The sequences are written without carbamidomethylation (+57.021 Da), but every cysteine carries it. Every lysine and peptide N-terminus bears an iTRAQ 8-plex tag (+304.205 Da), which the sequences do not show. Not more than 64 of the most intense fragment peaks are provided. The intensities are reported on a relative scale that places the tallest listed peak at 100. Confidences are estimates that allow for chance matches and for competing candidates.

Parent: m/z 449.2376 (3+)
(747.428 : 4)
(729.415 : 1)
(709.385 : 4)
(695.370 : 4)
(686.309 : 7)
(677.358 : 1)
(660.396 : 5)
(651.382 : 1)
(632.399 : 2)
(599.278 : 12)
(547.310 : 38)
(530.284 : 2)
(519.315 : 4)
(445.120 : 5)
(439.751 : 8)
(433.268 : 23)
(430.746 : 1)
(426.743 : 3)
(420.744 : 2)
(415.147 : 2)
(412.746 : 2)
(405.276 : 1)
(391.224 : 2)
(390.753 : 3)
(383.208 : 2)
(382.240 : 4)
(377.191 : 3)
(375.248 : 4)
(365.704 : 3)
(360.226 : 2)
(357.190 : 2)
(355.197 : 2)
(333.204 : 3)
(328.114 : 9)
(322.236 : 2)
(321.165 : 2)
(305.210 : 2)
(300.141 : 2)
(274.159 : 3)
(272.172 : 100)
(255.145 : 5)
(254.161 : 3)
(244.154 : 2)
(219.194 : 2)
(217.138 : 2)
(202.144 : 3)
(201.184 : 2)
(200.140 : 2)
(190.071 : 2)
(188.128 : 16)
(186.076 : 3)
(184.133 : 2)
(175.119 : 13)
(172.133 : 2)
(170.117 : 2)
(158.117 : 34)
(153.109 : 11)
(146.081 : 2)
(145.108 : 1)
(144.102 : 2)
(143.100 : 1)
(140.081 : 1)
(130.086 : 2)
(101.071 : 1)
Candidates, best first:
1) QNLSPDDPR (99%)
PTMs: only the fixed ones
Chemical formula: C49[13C]7H92N17[15N]O20
Calculated monoisotopic mass: 1344.6940 Da
Bonds covered: 6 of 8
Residues the ladder does not order: P5-D7
Peak assignments:
  101.071 imm. Q
  175.119 y1
  254.161 y2-H2O
  255.145 y2-NH3
  272.172 y2
  300.141 y5++
  305.210 intact tag
  328.114 int. PDD
  405.276 a1
  415.147 int. SPDD
  433.268 b1
  519.315 a2
  530.284 b2-NH3
  547.310 b2
  599.278 y5
  632.399 a3
  660.396 b3
  686.309 y6
  729.415 b4-H2O
  747.428 b4

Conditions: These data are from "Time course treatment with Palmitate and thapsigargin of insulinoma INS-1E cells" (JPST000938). Origin (species): Rattus rattus. Sample conditions: material: INS-1E insulinoma cells; strain: INS-1E. Protease for the digest: trypsin. Instrument and fragmentation method: LTQ Orbitrap Velos, HCD.